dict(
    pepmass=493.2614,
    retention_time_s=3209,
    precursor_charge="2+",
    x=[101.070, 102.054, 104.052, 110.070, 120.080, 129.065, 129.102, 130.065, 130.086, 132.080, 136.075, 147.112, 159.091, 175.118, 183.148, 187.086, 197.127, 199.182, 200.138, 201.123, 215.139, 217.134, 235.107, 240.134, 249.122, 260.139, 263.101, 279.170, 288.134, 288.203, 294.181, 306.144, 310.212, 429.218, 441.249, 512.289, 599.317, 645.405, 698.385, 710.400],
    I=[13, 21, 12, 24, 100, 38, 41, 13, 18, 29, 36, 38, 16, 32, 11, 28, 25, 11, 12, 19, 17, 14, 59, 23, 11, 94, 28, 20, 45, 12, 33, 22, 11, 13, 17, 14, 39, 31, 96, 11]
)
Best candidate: TWVSAFFK
Reliability: very high, 99%
PTMs: none; Theoretical neutral mass: 984.5069 Da; Share of listed intensity explained: 50%; Backbone bonds with an ion: 6 of 7; Order not shown by the fragments: T1-W2
Matched peaks:
120.08 immonium F
129.10 y1-H2O
130.09 y1-NH3
147.11 y1
159.09 immonium W
260.14 a2
288.13 b2
294.18 y2
306.14 internal SAF
441.25 y3
512.29 y4
599.32 y5
698.39 y6

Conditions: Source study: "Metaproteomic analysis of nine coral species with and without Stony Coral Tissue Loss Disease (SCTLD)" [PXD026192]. The sample: organism: Dichocoenia stokesii; material: coral nubbin (tissue with skeleton). The proteins underwent trypsin digestion. Instrument used: Orbitrap Fusion Lumos.